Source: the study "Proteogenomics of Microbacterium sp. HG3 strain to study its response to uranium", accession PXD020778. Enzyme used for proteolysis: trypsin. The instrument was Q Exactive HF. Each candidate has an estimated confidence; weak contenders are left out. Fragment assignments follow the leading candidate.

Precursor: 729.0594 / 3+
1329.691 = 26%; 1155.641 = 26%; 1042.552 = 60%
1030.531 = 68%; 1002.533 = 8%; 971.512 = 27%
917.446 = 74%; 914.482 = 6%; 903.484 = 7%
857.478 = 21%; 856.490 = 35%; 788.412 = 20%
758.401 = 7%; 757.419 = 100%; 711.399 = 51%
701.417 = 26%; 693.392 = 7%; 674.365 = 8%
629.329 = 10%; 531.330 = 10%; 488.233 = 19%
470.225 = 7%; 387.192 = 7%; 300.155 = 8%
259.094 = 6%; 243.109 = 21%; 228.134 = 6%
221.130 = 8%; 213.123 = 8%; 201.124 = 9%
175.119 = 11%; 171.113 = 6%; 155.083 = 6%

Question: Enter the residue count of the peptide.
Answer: 19 amino acid residues.

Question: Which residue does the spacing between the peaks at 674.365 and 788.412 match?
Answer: The separation is 114.047, consistent with asparagine (N) at residue mass 114.043.

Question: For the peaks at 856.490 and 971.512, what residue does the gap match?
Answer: The peaks are 115.022 apart, matching aspartate (D) with residue mass 115.027.

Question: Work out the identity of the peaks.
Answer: 531.330: y(4); 757.419: y(6) +PE; 856.490: y(7) +V; 971.512: y(8) +D; 1042.552: y(9) +A; 1155.641: y(10) +I; 674.365: b(6); 788.412: b(7) +N; 917.446: b(8) +E; 1030.531: b(9) +L; 1329.691: b(12) +IAD; 1002.533: a(9); 300.155: internal IDA

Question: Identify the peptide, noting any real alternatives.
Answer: FRIDAANELIADVPEIRDK
Confidence: 99%

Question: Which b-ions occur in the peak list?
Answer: b6, b7, b8, b9 and b12.